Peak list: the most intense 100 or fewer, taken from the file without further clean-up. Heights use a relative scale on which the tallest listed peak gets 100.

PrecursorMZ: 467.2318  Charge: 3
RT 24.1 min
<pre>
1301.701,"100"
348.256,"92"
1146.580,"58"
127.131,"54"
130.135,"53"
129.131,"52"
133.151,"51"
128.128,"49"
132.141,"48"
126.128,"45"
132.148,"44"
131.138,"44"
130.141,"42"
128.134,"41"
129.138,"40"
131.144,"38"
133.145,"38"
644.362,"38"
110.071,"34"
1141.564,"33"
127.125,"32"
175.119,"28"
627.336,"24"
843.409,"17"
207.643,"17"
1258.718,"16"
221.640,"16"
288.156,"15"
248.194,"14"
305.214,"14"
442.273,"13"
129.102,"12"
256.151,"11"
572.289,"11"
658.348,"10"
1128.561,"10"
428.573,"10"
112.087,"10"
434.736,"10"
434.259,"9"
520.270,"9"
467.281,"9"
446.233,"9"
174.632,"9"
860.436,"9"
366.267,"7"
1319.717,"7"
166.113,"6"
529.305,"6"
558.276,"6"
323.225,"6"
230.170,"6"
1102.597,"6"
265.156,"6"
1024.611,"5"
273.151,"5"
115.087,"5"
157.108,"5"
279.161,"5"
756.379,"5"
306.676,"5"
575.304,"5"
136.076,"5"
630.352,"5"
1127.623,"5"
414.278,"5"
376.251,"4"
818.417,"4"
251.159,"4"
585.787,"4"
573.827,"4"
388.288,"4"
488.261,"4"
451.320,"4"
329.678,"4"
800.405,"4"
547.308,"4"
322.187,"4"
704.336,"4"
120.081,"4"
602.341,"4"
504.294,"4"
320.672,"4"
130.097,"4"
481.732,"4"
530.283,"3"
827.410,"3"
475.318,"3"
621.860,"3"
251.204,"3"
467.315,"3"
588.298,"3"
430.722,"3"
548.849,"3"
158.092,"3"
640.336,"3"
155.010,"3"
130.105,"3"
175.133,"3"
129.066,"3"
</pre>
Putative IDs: {"(tmtpro)-HSEPS(ph)RFR": "99%"}
Formula: C51[13C]7H92N17[15N]2O19P; Theoretical neutral mass: 1398.6730 Da; Error: +0.4 ppm; Bond coverage: 5 of 7; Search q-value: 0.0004; Protein match: Neurofilament light polypeptide (Nefl, P19527); Position in protein: 129-136; Taxon: Rattus norvegicus; Precursor neutral mass: 1398.674 Da; Residues whose order the peaks leave open: P4-R6
Identified fragments:
  110.071 Imm-H
  112.087 Imm-R-17
  120.081 Imm-F
  126.128 tag reporter
  127.125 tag reporter
  127.131 tag reporter
  128.128 tag reporter
  128.134 tag reporter
  129.131 tag reporter
  129.138 tag reporter
  130.135 tag reporter
  130.141 tag reporter
  131.138 tag reporter
  131.144 tag reporter
  132.141 tag reporter
  132.148 tag reporter
  133.145 tag reporter
  133.151 tag reporter
  157.108 y1-18
  158.092 y1-17
  175.119 y1
  221.640 b1^2+
  256.151 b2-18^2+
  265.156 b2^2+
  305.214 whole tag
  320.672 b3-18^2+
  322.187 y2
  329.678 b3^2+
  414.278 a1
  430.722 y7-98^2+
  442.273 b1
  529.305 b2
  547.308 y4-98
  630.352 a3
  640.336 b3-18
  644.362 y5-98
  658.348 b3
  860.436 y7-98

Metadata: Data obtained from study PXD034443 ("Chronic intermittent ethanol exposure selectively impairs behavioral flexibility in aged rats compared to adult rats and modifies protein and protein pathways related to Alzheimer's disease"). The sample analysed here came from Rattus norvegicus. Sample conditions: material: hippocampus; time: aged (70 weeks old at start); extract: phosphopeptide enrichment; tmt mix: ethanol gavage and water gavage rats; fraction: 4. Proteolytic enzyme: trypsin. Source instrument: Q Exactive HF.